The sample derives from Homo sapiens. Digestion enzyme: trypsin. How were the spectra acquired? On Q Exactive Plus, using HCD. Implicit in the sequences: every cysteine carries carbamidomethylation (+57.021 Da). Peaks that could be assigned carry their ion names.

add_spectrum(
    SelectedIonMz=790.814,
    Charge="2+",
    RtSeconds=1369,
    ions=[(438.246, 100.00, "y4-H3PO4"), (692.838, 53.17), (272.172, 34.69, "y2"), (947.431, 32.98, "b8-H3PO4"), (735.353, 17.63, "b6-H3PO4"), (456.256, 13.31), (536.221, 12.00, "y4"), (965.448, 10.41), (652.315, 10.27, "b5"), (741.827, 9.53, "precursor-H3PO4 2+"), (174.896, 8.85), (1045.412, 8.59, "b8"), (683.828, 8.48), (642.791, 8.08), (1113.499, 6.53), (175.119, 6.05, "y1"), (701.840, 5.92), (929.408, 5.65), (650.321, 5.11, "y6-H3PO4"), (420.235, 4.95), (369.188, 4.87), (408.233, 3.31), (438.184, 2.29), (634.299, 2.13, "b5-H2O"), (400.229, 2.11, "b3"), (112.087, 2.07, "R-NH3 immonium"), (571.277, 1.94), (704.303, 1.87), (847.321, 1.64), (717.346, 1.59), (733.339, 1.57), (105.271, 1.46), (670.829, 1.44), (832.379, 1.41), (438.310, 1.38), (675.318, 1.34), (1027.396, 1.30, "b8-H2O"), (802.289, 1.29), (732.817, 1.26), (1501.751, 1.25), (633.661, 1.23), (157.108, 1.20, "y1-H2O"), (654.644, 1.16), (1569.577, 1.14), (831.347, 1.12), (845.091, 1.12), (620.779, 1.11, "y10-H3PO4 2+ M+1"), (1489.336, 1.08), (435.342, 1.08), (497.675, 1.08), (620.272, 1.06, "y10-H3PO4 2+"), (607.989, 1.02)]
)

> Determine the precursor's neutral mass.
From (m/z − 1.00728) × 2 we get 1579.613 Da.

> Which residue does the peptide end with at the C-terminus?
Arginine (R)

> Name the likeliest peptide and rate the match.
KDRHDT[Phospho]PDPS[Phospho]PR - 0.99